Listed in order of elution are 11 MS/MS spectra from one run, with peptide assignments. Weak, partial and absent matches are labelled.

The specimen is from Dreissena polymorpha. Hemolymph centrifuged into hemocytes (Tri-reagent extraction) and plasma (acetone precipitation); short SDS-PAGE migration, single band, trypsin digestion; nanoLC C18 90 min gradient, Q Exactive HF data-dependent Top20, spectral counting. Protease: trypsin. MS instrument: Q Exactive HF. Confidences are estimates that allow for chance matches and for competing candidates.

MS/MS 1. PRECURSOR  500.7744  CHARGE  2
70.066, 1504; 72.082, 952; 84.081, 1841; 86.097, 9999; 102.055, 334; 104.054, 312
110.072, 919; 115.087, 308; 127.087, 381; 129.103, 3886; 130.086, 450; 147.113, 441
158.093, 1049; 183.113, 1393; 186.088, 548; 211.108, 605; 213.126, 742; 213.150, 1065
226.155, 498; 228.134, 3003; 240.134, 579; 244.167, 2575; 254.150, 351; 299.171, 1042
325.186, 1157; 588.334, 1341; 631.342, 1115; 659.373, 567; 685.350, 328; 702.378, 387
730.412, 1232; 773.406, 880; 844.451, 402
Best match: INAASEK[Carbamyl]PK
Confidence: favoured
Could also be: nothing close
Ions assigned: 70.066 (imm P); 84.081 (imm K-NH3); 86.097 (imm L/I); 102.055 (imm E); 129.103 (y1-H2O); 130.086 (y1-NH3); 147.113 (y1); 158.093 (int. NA-CO); 186.088 (int. NA); 211.108 (b2-NH3); 226.155 (y2-H2O); 228.134 (b2); 244.167 (y2); 299.171 (b3); 631.342 (y5); 685.350 (y6-NH3); 702.378 (y6); 773.406 (y7)

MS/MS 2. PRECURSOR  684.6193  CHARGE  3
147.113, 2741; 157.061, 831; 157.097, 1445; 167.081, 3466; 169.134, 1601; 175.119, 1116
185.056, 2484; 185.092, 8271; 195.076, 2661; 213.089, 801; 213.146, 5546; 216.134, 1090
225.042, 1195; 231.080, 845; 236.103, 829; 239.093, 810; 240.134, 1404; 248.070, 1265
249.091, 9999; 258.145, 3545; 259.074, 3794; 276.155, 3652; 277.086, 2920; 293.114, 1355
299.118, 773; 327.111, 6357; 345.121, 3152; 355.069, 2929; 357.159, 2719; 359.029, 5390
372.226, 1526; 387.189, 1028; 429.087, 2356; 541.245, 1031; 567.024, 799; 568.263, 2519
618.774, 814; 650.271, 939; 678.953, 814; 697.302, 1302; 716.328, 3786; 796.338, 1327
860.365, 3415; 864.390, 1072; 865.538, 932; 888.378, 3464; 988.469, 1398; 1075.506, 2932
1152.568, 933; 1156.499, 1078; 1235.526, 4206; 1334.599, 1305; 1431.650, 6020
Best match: M[Oxidation]EPSC[Carbamidomethyl]PVC[Carbamidomethyl]SKYEYEEK
Confidence: secure
Could also be: nothing close
Mass error: +1.9 ppm
Cleavage: one end was not made by the enzyme
Ions assigned: 147.113 (y1); 157.097 (int. PS-CO); 167.081 (int. PS-H2O); 185.092 (int. PS); 213.089 (b2-CH4SO); 216.134 (int. SK); 248.070 (int. SC[Carbamidomethyl]); 249.091 (a2); 258.145 (y2-H2O); 259.074 (b2-H2O); 276.155 (y2); 277.086 (b2); 293.114 (int. YE); 327.111 (int. PSC[Carbamidomethyl]-H2O); 345.121 (int. PSC[Carbamidomethyl]); 357.159 (int. C[Carbamidomethyl]PV); 387.189 (y3-H2O); 541.245 (int. PSC[Carbamidomethyl]PV); 568.263 (y4); 678.953 (parent-NH3+++); 697.302 (y5); 716.328 (y11++); 796.338 (y12++); 860.365 (y6); 888.378 (y14++); 988.469 (y7); 1075.506 (y8); 1235.526 (y9); 1334.599 (y10); 1431.650 (y11)

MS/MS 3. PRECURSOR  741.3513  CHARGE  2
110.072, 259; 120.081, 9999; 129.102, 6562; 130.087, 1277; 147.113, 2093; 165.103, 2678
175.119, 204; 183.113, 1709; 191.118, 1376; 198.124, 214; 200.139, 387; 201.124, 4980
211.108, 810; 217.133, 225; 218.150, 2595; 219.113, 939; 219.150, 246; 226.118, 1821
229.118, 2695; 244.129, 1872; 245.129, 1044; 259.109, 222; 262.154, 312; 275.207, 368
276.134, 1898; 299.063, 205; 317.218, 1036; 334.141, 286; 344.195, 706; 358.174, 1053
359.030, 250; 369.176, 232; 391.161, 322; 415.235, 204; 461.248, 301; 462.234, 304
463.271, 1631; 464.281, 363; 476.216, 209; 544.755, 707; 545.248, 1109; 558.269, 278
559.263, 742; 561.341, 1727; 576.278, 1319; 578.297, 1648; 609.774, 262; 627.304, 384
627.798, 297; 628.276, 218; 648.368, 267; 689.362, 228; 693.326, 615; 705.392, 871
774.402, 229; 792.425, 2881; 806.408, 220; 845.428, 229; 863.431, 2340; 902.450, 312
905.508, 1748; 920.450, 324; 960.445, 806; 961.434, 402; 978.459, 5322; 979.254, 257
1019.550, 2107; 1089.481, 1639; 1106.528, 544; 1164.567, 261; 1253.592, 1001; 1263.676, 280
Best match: EVFQN[Deamidated]GLDDGMKK
Confidence: secure
Could also be: nothing close
Mass error: +0.8 ppm
Ions assigned: 120.081 (imm F); 129.102 (y1-H2O); 130.087 (y1-NH3); 147.113 (y1); 201.124 (a2); 211.108 (b2-H2O); 229.118 (b2); 275.207 (y2); 276.134 (int. FQ); 358.174 (b3-H2O); 391.161 (int. FQN[Deamidated]); 463.271 (y4); 544.755 (y10-H2O++); 545.248 (y10-NH3++); 578.297 (y5); 627.304 (y11++); 693.326 (y6); 806.408 (y7); 845.428 (y8-H2O); 863.431 (y8); 960.445 (y9-H2O); 961.434 (y9-NH3); 978.459 (y9); 1089.481 (y10-NH3); 1106.528 (y10); 1253.592 (y11)

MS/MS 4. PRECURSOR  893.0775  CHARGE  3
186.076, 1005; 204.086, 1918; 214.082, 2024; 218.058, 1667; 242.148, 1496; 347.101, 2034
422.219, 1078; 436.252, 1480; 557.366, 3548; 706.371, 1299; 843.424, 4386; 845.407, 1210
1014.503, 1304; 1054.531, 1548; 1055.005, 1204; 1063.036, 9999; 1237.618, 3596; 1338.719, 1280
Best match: GC[Carbamidomethyl]SSC[Carbamidomethyl]PPLQNNFDDIKHTTLSER at M+1
Confidence: probable
Could also be: nothing close
Ions assigned: 218.058 (b2); 242.148 (int. LQ); 422.219 (y7++); 436.252 (int. PPLQ); 706.371 (y6); 843.424 (y7); 845.407 (y14++); 1014.503 (y17++); 1054.531 (y18-NH3++); 1063.036 (y18++)

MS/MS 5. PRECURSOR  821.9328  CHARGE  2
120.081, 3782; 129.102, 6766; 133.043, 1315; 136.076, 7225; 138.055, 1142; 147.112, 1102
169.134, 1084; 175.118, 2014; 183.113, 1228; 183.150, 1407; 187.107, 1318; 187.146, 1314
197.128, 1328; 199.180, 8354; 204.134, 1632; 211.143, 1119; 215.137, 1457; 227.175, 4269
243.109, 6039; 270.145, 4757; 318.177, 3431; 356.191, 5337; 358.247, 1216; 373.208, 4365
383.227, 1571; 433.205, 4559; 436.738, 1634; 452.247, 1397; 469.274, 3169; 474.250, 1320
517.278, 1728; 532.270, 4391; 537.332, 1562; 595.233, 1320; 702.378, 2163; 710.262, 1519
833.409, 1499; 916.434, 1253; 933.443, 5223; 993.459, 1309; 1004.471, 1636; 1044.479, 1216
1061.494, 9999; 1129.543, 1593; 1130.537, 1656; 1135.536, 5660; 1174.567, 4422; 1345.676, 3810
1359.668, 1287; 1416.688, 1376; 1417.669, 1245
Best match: ILGGQLGAGC[Propionamide]GLVDNGK
Confidence: favoured
Could also be: nothing close
Ions assigned: 129.102 (y1-H2O); 147.112 (y1); 187.107 (y2-NH3); 199.180 (a2); 204.134 (y2); 227.175 (b2); 243.109 (int. GGQ); 318.177 (y3); 356.191 (int. LGGQ); 433.205 (y4); 452.247 (b5-NH3); 469.274 (b5); 532.270 (y5); 702.378 (y7); 933.443 (y9); 1004.471 (y10); 1044.479 (y11-NH3); 1061.494 (y11); 1174.567 (y12); 1359.668 (y14); 1416.688 (y15)

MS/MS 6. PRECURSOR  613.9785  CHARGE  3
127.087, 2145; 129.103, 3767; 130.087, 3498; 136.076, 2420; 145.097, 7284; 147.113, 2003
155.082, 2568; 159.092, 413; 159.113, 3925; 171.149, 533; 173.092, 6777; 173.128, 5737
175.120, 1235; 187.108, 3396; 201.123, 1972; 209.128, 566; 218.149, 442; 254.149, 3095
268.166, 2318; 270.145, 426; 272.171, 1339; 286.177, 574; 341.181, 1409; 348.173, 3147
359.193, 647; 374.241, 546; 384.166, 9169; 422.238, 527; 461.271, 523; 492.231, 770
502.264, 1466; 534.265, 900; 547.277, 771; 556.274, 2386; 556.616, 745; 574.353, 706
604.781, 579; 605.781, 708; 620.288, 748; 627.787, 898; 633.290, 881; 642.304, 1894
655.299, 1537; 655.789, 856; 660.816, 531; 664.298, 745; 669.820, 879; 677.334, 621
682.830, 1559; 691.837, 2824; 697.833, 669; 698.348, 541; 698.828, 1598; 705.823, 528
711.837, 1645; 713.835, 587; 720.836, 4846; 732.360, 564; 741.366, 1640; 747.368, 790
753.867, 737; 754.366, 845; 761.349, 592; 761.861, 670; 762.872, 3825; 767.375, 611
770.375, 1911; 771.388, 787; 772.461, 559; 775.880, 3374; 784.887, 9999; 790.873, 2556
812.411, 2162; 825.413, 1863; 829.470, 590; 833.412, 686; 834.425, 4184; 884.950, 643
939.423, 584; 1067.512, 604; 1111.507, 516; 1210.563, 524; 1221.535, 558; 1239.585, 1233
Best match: ATVSVVGDIMGPTLSNLK plus a calcium ion in place of two protons (+37.947 Da), site not determined
Confidence: probable
Could also be: nothing close
Ions assigned: 129.103 (y1-H2O); 130.087 (y1-NH3); 145.097 (a2); 147.113 (y1); 155.082 (b2-H2O); 159.113 (int. VS-CO); 173.092 (b2); 173.128 (int. TV-CO); 187.108 (int. VS); 201.123 (int. TV); 254.149 (b3-H2O); 268.166 (int. VSV-H2O); 286.177 (int. VSV); 341.181 (b4-H2O); 359.193 (b4); 374.241 (y3); 461.271 (y4); 556.616 (y16+++); 574.353 (y5); 604.781 (y11-H2O++); 633.290 (y12-H2O++); 642.304 (y12++); 682.830 (y13-H2O++); 691.837 (y13++); 732.360 (y14-H2O++); 741.366 (y14++); 772.461 (y7); 775.880 (y15-H2O++); 784.887 (y15++); 825.413 (y16-H2O++); 829.470 (y8); 834.425 (y16++); 884.950 (y17++)

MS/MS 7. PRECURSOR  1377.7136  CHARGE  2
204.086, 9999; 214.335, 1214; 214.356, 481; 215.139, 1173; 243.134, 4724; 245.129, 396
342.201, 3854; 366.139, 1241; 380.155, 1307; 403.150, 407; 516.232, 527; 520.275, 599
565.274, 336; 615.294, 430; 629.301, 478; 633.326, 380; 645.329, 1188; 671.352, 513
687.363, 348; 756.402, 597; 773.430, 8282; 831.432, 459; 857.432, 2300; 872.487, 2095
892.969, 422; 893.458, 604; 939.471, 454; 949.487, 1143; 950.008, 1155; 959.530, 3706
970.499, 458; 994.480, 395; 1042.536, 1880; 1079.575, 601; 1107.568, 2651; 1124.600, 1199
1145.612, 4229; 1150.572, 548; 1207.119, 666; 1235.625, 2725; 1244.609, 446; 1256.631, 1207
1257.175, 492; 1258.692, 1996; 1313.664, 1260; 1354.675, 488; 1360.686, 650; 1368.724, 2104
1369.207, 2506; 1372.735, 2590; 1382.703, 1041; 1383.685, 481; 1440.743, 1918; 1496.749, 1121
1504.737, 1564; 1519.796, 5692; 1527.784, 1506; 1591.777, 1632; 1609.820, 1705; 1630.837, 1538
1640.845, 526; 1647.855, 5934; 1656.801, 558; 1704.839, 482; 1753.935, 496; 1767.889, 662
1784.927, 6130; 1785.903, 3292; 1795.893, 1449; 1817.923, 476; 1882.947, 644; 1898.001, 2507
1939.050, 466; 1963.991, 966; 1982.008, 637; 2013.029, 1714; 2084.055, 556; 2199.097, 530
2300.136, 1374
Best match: unassigned

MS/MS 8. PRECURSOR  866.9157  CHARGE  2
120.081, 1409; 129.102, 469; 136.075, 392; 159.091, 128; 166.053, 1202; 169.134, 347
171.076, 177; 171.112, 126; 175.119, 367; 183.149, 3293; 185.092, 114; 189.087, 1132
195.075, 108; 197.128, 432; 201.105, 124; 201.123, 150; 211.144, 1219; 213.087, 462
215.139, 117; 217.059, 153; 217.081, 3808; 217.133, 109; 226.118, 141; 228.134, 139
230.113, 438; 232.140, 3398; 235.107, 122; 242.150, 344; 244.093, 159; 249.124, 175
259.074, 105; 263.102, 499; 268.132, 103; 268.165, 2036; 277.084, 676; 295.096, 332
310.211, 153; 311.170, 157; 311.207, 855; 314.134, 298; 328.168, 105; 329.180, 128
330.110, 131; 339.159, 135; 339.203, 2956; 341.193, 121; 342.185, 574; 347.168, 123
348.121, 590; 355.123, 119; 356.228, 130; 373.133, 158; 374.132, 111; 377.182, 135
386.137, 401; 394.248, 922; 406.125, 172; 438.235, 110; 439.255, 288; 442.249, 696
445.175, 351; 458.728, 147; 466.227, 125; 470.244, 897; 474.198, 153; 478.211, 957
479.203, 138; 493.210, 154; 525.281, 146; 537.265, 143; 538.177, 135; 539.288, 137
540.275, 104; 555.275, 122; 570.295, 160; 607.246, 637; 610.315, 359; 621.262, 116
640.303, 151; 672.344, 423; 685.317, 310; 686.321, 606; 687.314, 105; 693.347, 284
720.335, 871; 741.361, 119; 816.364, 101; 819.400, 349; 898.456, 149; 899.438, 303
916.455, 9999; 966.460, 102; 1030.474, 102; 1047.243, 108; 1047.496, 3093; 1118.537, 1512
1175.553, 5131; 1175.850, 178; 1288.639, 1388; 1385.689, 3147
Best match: SEMPLGAMPVLEMDGR
Confidence: probable
Could also be: nothing close
Mass error: +10.1 ppm
Ions assigned: 169.134 (int. PV-CO); 171.112 (int. LG); 175.119 (y1); 183.149 (int. PL-CO); 189.087 (a2); 197.128 (int. PV); 211.144 (int. PL); 217.081 (b2); 232.140 (y2); 242.150 (int. LGA); 268.165 (int. PLG); 310.211 (int. PVL); 328.168 (int. MPV); 330.110 (b3-H2O); 339.203 (int. PLGA); 342.185 (int. MPL); 347.168 (y3); 348.121 (b3); 439.255 (int. PVLE); 445.175 (b4); 458.728 (y8++); 470.244 (int. PLGAM); 478.211 (y4); 570.295 (int. PVLEM); 607.246 (y5); 686.321 (b7); 693.347 (y13++); 720.335 (y6); 819.400 (y7); 916.455 (y8); 1030.474 (y9-NH3); 1047.496 (y9); 1118.537 (y10); 1175.553 (y11); 1288.639 (y12); 1385.689 (y13)

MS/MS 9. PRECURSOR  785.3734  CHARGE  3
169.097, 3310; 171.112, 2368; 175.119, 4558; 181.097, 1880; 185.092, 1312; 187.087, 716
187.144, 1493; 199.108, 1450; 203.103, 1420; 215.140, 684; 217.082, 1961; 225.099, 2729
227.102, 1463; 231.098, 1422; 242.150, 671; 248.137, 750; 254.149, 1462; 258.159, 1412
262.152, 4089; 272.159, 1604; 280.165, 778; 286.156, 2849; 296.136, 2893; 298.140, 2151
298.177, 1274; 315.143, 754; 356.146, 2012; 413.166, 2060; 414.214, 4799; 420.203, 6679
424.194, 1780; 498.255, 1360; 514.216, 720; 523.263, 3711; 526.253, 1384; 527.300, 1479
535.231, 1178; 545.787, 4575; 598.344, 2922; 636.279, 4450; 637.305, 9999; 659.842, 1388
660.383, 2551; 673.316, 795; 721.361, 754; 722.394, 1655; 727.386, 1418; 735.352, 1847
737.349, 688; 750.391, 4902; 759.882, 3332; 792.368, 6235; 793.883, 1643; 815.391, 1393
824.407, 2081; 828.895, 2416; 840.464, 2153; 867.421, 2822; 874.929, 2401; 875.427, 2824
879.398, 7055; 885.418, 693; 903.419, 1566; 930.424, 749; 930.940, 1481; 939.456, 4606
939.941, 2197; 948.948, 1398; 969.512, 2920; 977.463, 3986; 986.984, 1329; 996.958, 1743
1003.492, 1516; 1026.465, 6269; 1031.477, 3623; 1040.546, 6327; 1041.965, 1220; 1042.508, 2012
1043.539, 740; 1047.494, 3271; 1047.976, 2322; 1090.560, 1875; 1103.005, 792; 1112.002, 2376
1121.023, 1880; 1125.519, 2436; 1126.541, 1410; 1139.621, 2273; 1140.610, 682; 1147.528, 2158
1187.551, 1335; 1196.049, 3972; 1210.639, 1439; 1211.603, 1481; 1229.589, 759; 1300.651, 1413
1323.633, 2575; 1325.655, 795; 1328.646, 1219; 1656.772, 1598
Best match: no confident match

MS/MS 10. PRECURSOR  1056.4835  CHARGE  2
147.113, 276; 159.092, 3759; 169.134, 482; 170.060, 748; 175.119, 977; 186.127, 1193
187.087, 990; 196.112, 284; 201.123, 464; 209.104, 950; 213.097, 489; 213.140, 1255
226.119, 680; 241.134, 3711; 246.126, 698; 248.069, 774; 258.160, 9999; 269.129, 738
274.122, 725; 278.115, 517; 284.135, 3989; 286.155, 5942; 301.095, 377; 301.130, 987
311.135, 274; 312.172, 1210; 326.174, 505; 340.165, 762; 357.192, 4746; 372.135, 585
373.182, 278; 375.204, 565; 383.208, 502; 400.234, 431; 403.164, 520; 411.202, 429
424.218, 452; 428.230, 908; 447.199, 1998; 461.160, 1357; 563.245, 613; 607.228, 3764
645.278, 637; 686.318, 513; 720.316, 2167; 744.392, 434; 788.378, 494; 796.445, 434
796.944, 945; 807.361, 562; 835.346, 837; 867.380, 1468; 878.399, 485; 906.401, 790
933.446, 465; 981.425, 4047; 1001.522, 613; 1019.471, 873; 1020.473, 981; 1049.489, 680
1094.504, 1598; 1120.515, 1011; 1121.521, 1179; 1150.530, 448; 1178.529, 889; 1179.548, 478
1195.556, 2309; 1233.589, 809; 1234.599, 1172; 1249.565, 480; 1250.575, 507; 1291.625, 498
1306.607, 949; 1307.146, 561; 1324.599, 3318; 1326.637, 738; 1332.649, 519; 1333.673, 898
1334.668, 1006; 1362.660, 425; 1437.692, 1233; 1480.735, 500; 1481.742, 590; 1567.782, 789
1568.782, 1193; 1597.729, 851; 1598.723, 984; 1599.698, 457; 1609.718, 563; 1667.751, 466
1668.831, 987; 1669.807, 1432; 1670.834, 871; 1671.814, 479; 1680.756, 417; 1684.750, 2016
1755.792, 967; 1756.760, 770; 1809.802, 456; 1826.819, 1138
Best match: WVAASC[Carbamidomethyl]IETINFLC[Carbamidomethyl]YHAG
Confidence: favoured
Could also be: nothing close
Ions assigned: 159.092 (imm W); 209.104 (int. HA); 246.126 (int. C[Carbamidomethyl]I-CO); 248.069 (int. SC[Carbamidomethyl]); 258.160 (a2); 274.122 (int. C[Carbamidomethyl]I); 284.135 (y3); 286.155 (b2); 301.130 (int. YH); 357.192 (b3); 375.204 (int. INF); 400.234 (a4); 403.164 (int. C[Carbamidomethyl]IE); 428.230 (b4); 447.199 (y4); 461.160 (int. C[Carbamidomethyl]YH); 607.228 (y5); 720.316 (y6); 788.378 (b7); 867.380 (y7); 878.399 (y15++); 981.425 (y8); 1094.504 (y9); 1178.529 (y10-NH3); 1195.556 (y10); 1324.599 (y11); 1437.692 (y12); 1597.729 (y13); 1598.723 (y13 isotope); 1684.750 (y14); 1755.792 (y15); 1809.802 (y16-NH3); 1826.819 (y16)

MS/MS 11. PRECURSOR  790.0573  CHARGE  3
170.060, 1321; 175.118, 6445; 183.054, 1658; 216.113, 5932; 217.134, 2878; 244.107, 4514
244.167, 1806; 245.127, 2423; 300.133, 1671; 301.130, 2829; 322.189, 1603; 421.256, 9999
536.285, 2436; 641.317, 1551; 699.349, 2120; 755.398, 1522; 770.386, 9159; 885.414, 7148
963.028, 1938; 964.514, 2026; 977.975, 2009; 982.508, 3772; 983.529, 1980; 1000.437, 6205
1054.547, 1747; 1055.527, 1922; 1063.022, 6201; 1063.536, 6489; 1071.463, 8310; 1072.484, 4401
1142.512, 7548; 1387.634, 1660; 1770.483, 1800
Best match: GWGIIRPW[Oxidation]PFAADDAYDVFR
Confidence: uncertain
Could also be: GWGIIRP[Oxidation]WPFAADDAYDVFR (outside chance); GWGIIRPWP[Oxidation]FAADDAYDVFR (outside chance)
Ions assigned (first sequence): 175.118 (y1); 216.113 (a2); 217.134 (int. PF-CO); 244.107 (b2); 245.127 (int. PF); 300.133 (int. PW[Oxidation]); 301.130 (b3); 322.189 (y2); 421.256 (y3); 536.285 (y4); 699.349 (y5); 770.386 (y6); 885.414 (y7); 964.514 (b8-H2O); 977.975 (y16++); 982.508 (b8); 1000.437 (y8); 1063.022 (y18++); 1071.463 (y9); 1142.512 (y10)